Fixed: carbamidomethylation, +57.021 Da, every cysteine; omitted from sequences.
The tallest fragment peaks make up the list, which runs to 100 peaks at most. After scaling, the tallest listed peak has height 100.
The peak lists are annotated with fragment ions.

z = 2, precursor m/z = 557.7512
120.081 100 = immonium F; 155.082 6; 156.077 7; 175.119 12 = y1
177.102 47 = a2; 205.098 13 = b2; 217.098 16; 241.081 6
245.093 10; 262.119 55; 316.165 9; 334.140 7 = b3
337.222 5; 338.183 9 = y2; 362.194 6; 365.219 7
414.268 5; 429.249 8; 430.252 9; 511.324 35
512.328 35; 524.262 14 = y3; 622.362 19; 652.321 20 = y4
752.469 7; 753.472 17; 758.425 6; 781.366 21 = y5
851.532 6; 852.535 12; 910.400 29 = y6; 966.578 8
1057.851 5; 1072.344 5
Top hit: GFEEQWYR (firm, 99%)
Modifications: none
Calculated mass: 1113.4880 Da
Mass error: -0.1 ppm
Share of listed intensity explained: 47%
Protein match: Beta-glucuronidase (GUSB, P08236)
Observed mass: 1113.488 Da
Order taken from the database: G1-F2
Looks chimeric with: FNVIQPGPIK, 2+, precursor 556.83. Ions: 262.119 b2, 414.268 y4, 511.324 y5, 752.469 y7, 851.532 y8

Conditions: Biological source: Homo sapiens. Sample details: material: laser-microdissected kidney biopsy tissue (FFPE); clinical group: idiopathic nephrotic syndrome. The enzyme used for digestion was trypsin. Peptides were fragmented with HCD and the spectra were recorded on Orbitrap Exploris 480.